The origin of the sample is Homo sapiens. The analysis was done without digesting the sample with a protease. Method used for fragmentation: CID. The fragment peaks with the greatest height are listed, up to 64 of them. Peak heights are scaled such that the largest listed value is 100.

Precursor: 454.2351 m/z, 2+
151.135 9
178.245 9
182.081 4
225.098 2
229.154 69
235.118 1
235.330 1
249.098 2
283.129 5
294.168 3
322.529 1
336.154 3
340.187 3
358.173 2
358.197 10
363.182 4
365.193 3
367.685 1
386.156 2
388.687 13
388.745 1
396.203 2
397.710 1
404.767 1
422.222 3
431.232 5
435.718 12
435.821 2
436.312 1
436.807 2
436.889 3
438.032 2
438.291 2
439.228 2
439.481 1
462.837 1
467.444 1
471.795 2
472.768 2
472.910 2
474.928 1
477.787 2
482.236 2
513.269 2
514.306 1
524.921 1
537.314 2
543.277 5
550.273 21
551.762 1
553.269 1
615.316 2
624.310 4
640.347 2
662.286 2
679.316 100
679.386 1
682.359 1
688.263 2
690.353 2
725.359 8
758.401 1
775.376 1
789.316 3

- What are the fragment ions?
  229.154 y(2); 340.187 y(3)-H2O; 358.197 y(3); 365.193 b(3); 388.687 b(7)++; 543.277 y(5); 550.273 b(5); 662.286 b(6)-NH3; 679.316 b(6)

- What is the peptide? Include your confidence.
  HVQGQEPL
How sure: 0.99